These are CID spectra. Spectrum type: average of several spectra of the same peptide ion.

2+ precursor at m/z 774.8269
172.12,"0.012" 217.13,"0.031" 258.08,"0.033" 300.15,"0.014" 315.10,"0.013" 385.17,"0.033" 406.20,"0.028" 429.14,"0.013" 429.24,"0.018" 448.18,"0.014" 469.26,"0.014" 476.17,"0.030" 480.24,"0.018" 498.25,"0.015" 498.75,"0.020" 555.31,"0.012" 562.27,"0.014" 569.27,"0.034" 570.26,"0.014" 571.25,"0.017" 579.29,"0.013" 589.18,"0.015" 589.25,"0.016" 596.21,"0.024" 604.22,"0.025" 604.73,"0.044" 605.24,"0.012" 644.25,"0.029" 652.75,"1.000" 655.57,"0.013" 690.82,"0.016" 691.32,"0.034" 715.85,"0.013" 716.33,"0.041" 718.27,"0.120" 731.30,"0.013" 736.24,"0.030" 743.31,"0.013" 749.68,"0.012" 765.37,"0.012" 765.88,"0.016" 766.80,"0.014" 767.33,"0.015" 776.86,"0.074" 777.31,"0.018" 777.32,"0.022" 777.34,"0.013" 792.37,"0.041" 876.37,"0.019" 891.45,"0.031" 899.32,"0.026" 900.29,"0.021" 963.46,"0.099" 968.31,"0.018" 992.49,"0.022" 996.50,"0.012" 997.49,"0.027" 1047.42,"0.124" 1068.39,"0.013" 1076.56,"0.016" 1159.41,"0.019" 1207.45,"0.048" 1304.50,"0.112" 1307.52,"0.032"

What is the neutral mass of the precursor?
Applying (m/z − 1.00728) × 2 yields 1547.639 Da.

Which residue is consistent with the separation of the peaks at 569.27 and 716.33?
gap=147.06; residue=phenylalanine (F); residue mass=147.07

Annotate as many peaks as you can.
217.13: a2; 258.08: PC[Carbamidomethyl] internal; 406.20: y3; 429.14: PC[Carbamidomethyl]GN internal; 569.27: y4; 570.26: y4 iso1; 589.18: PC[Carbamidomethyl]GNC[Carbamidomethyl] internal; 604.22: y9²⁺; 644.25: y10-NH3²⁺; 652.75: y10²⁺; 716.33: y5; 718.27: y11²⁺; 736.24: PC[Carbamidomethyl]GNC[Carbamidomethyl]F internal; 876.37: y6; 1047.42: y8; 1207.45: y9; 1304.50: y10

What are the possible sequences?
IMPC[Carbamidomethyl]GNC[Carbamidomethyl]FYC[Carbamidomethyl]VK
Confidence: high
Close rivals: none in contention

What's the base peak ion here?
m/z 652.75 = y10²⁺; the last 10 residues (PCGNCFYCVK), charge 2+.

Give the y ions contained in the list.
y3, y4, y5, y6, y8, y9, y10 and y11.

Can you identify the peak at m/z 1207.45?
The identity of the m/z 1207.45 peak is y9: the last 9 residues (CGNCFYCVK), charge 1+.